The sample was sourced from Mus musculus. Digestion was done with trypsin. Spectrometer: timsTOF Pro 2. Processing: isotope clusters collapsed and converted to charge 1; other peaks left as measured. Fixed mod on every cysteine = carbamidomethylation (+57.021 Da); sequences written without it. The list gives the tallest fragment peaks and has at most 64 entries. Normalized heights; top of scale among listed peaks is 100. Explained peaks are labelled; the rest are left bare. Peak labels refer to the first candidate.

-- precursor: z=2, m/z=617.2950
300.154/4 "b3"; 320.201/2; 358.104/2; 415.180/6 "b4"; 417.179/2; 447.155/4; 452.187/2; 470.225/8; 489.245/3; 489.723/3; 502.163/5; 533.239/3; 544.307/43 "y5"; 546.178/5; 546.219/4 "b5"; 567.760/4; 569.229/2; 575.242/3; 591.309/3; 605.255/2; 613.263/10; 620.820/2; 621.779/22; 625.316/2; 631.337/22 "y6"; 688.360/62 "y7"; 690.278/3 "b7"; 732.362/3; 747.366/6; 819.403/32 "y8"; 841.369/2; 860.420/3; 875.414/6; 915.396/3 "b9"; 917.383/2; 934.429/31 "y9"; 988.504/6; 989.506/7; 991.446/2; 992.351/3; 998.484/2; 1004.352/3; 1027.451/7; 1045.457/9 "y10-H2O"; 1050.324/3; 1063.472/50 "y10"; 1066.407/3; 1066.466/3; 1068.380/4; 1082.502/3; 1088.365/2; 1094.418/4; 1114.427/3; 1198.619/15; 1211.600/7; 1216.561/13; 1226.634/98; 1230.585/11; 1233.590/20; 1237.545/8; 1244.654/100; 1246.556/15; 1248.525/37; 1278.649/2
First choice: AVEDMGSPQTAK, probability 99%
Molecular formula: C50H84N14O20S
Calculated mass: 1232.5707 Da
Precursor error: +3.8 ppm
Share of listed intensity explained: 35%
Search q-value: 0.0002
Source protein: Clustered mitochondria protein homolog (Cluh, Q5SW19)
Organism: Mus musculus
Neutral mass: 1232.575 Da
Order taken from the database: A1-V2, P8-Q9, T10-K12